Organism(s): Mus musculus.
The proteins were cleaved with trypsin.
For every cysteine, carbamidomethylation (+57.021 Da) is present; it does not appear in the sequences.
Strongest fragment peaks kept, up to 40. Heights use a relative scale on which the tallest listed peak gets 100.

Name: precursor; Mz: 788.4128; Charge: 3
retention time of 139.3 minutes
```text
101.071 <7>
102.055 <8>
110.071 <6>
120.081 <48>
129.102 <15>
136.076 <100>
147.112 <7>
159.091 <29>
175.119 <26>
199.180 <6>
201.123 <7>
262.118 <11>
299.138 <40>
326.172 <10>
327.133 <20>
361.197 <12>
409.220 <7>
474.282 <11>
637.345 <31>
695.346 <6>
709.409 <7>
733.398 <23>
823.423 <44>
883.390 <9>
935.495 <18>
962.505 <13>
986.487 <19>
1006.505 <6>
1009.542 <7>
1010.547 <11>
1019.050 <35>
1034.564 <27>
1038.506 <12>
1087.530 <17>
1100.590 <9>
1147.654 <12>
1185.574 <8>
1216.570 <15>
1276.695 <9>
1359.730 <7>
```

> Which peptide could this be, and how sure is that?
#1 YYILRPEVIETYWYLWR: 99%

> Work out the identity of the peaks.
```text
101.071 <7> ?
102.055 <8> Imm-E
110.071 <6> ?
120.081 <48> ?
129.102 <15> ?
136.076 <100> Imm-Y
147.112 <7> ?
159.091 <29> Imm-W
175.119 <26> y1
199.180 <6> ?
201.123 <7> ?
262.118 <11> ?
299.138 <40> a2
326.172 <10> int. PEV
327.133 <20> b2
361.197 <12> y2
409.220 <7> ?
474.282 <11> y3
637.345 <31> y4
695.346 <6> ?
709.409 <7> b5
733.398 <23> ?
823.423 <44> y5
883.390 <9> ?
935.495 <18> b7
962.505 <13> y14++
986.487 <19> y6
1006.505 <6> ?
1009.542 <7> ?
1010.547 <11> y15-NH3++
1019.050 <35> y15++
1034.564 <27> b8
1038.506 <12> ?
1087.530 <17> y7
1100.590 <9> y16++
1147.654 <12> b9
1185.574 <8> ?
1216.570 <15> y8
1276.695 <9> b10
1359.730 <7> b11-H2O
```

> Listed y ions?
y1, y2, y3, y4, y5, y6, y7, y8, y14, y15 and y16.

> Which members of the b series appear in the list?
b2, b5, b7, b8, b9 and b10.